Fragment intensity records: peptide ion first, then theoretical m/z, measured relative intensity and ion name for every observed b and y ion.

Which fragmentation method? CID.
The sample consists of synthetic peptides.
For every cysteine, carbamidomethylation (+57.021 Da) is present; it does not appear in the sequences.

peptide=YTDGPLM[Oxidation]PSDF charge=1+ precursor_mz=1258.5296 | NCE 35
368.145	1 "y3"
380.145	1 "b3"
437.167	1 "b4"
465.198	9 "y4"
534.219	1 "b5"
612.233	16 "y5"
647.304	5 "b6"
725.317	1 "y6"
794.339	100 "b7"
822.370	18 "y7"
879.392	35 "y8"
891.392	2 "b8"
978.424	8 "b9"
994.419	16 "y9"
1093.451	40 "b10"
1095.466	3 "y10"

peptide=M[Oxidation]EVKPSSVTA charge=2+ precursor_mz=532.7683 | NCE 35
191.103	19 "y2"
277.085	5 "b2"
290.171	1 "y3"
301.154	1 "b5(2+)"
344.670	1 "b6(2+)"
345.195	1 "y7(2+)"
376.154	11 "b3"
377.203	2 "y4"
388.186	1 "b7(2+)"
437.721	11 "b8(2+)"
459.251	1 "y9(2+)"
464.235	1 "y5"
488.244	100 "b9(2+)"
504.249	3 "b4"
561.288	5 "y6"
601.301	1 "b5"
688.333	1 "b6"
689.383	8 "y7"
775.365	3 "b7"
788.451	7 "y8"
874.434	49 "b8"
917.494	1 "y9"
975.482	1 "b9"

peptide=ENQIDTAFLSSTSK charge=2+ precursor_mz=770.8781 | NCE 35
234.145	2 "y2"
244.093	2 "b2"
335.193	6 "y3"
372.151	8 "b3"
422.225	35 "y4"
471.251	1 "y9(2+)"
485.235	12 "b4"
509.257	59 "y5"
585.306	1 "y11(2+)"
600.262	4 "b5"
622.341	38 "y6"
649.335	9 "y12(2+)"
701.310	5 "b6"
706.357	2 "y13(2+)"
840.446	34 "y8"
919.416	6 "b8"
941.494	35 "y9"
1032.500	17 "b9"
1056.521	100 "y10"
1119.532	12 "b10"
1169.605	36 "y11"
1206.564	2 "b11"
1297.663	7 "y12"
1307.611	1 "b12"
1394.643	1 "b13"

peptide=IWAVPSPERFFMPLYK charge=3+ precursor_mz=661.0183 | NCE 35
212.134	1 "y3(2+)"
300.171	10 "b2"
310.176	1 "y2"
326.180	1 "y5(2+)"
371.208	10 "b3"
423.260	1 "y3"
470.276	7 "b4"
473.249	1 "y7(2+)"
520.313	1 "y4"
551.299	1 "y8(2+)"
567.329	1 "b5"
592.317	1 "b10(2+)"
615.821	1 "y9(2+)"
651.353	8 "y5"
654.361	1 "b6"
664.347	1 "y10(2+)"
665.851	1 "b11(2+)"
707.863	1 "y11(2+)"
731.371	1 "b12(2+)"
751.414	1 "b7"
756.389	85 "y12(2+)"
779.897	1 "b13(2+)"
798.422	1 "y6"
805.924	14 "y13(2+)"
836.439	1 "b14(2+)"
841.442	100 "y14(2+)"
880.456	1 "b8"
917.971	1 "b15(2+)"
934.482	6 "y15(2+)"
945.490	1 "y7"
1101.591	1 "y8"
1414.719	1 "y11"
1610.840	1 "y13"

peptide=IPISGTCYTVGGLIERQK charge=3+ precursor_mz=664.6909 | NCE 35
211.144	4 "b2"
216.140	1 "y3(2+)"
275.171	1 "y2"
324.228	2 "b3"
337.203	1 "y5(2+)"
411.260	1 "b4"
422.256	1 "y7(2+)"
431.272	4 "y3"
450.767	2 "y8(2+)"
468.282	1 "b5"
500.301	1 "y9(2+)"
550.825	2 "y10(2+)"
560.315	4 "y4"
569.329	1 "b6"
632.356	3 "y11(2+)"
673.399	2 "y5"
712.372	3 "y12(2+)"
729.360	1 "b7"
762.896	5 "y13(2+)"
786.483	1 "y6"
791.406	25 "y14(2+)"
834.922	100 "y15(2+)"
843.505	1 "y7"
859.451	2 "b16(2+)"
891.464	70 "y16(2+)"
892.423	20 "b8"
900.526	4 "y8"
923.480	2 "b17(2+)"
939.991	28 "y17(2+)"
993.471	1 "b9"
999.595	1 "y9"
1092.539	1 "b10"
1100.642	1 "y10"
1149.561	1 "b11"
1206.582	1 "b12"
1263.706	1 "y11"
1319.666	1 "b13"
1432.750	1 "b14"

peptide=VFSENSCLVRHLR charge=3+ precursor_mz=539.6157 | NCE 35
175.119	1 "y1"
213.135	1 "y3(2+)"
247.144	10 "b2"
288.203	1 "y2"
291.185	1 "y4(2+)"
334.176	1 "b3"
340.719	1 "y5(2+)"
397.261	1 "y6(2+)"
425.262	1 "y3"
463.219	1 "b4"
477.277	1 "y7(2+)"
520.793	9 "y8(2+)"
577.814	5 "y9(2+)"
596.793	1 "b10(2+)"
642.336	7 "y10(2+)"
665.322	1 "b11(2+)"
685.852	100 "y11(2+)"
721.864	1 "b12(2+)"
759.386	10 "y12(2+)"
824.324	1 "b7"
937.408	1 "b8"
1036.477	1 "b9"
1040.578	1 "y8"

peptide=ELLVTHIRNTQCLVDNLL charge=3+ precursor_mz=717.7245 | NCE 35
243.134	6 "b2"
245.186	7 "y2"
347.200	1 "b6(2+)"
356.218	4 "b3"
359.229	4 "y3"
455.286	14 "b4"
474.256	11 "y4"
556.334	6 "b5"
573.324	9 "y5"
589.338	9 "b10(2+)"
653.367	23 "b11(2+)"
673.348	17 "y11(2+)"
686.408	31 "y6"
693.393	21 "b6"
733.383	3 "b12(2+)"
789.925	13 "b13(2+)"
798.420	4 "y13(2+)"
806.477	6 "b7"
839.459	35 "b14(2+)"
846.439	10 "y7"
896.972	14 "b15(2+)"
898.478	7 "y15(2+)"
953.994	100 "b16(2+)"
955.020	51 "y16(2+)"
1010.536	55 "b17(2+)"
1011.562	30 "y17(2+)"
1075.545	2 "y9"
1076.621	1 "b9"
1177.669	1 "b10"
1189.588	4 "y10"
1305.727	2 "b11"

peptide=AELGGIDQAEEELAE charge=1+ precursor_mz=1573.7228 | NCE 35
541.298	1 "b6"
590.267	1 "y5"
656.325	3 "b7"
784.384	9 "b8"
790.346	1 "y7"
855.421	12 "b9"
918.405	5 "y8"
984.463	17 "b10"
1033.432	5 "y9"
1113.506	33 "b11"
1146.516	1 "y10"
1203.538	2 "y11"
1242.548	73 "b12"
1260.559	8 "y12"
1355.633	87 "b13"
1373.643	15 "y13"
1426.670	100 "b14"
1502.686	1 "y14"

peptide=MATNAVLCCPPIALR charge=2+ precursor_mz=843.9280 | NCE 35
288.203	4 "y2"
304.133	1 "b3"
359.240	25 "y3"
418.175	2 "b4"
472.324	6 "y4"
489.213	8 "b5"
550.291	4 "y9(2+)"
569.377	7 "y5"
588.281	19 "b6"
599.825	3 "y10(2+)"
635.344	2 "y11(2+)"
666.430	88 "y6"
692.365	3 "y12(2+)"
701.365	16 "b7"
742.889	10 "y13(2+)"
826.460	74 "y7"
861.396	9 "b8"
986.491	82 "y8"
1021.426	26 "b9"
1099.575	100 "y9"
1118.479	3 "b10"
1198.644	31 "y10"
1215.532	1 "b11"
1269.681	7 "y11"
1328.616	31 "b12"
1383.724	2 "y12"
1399.653	8 "b13"
1484.771	1 "y13"
1512.737	10 "b14"

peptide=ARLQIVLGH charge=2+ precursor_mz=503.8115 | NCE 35
156.077	31 "y1"
213.098	38 "y2"
213.129	38 "y4(2+)"
228.146	3 "b2"
235.148	1 "b4(2+)"
326.182	31 "y3"
333.700	1 "y6(2+)"
341.224	3 "b6(2+)"
341.230	3 "b3"
390.242	1 "y7(2+)"
397.766	1 "b7(2+)"
425.251	16 "y4"
426.277	4 "b8(2+)"
468.293	1 "y8(2+)"
469.288	7 "b4"
538.335	5 "y5"
582.372	20 "b5"
666.393	2 "y6"
681.441	59 "b6"
779.477	6 "y7"
794.525	75 "b7"
851.546	100 "b8"

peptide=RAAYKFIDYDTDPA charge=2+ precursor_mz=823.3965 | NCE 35
299.183	1 "b3"
302.135	1 "y3"
403.182	1 "y4"
425.750	1 "b7(2+)"
462.246	2 "b4"
483.264	1 "b8(2+)"
518.209	1 "y5"
564.795	2 "b9(2+)"
590.341	4 "b5"
622.309	4 "b10(2+)"
672.833	3 "b11(2+)"
674.309	1 "y11(2+)"
681.273	4 "y6"
730.346	100 "b12(2+)"
737.409	3 "b6"
745.346	1 "y13(2+)"
778.873	3 "b13(2+)"
796.300	1 "y7"
850.493	8 "b7"
909.384	1 "y8"
965.520	13 "b8"
1056.452	1 "y9"
1128.584	3 "b9"
1184.547	1 "y10"
1243.611	5 "b10"
1344.658	1 "b11"
1347.610	1 "y11"
1418.647	1 "y12"
1459.685	18 "b12"
1489.685	1 "y13"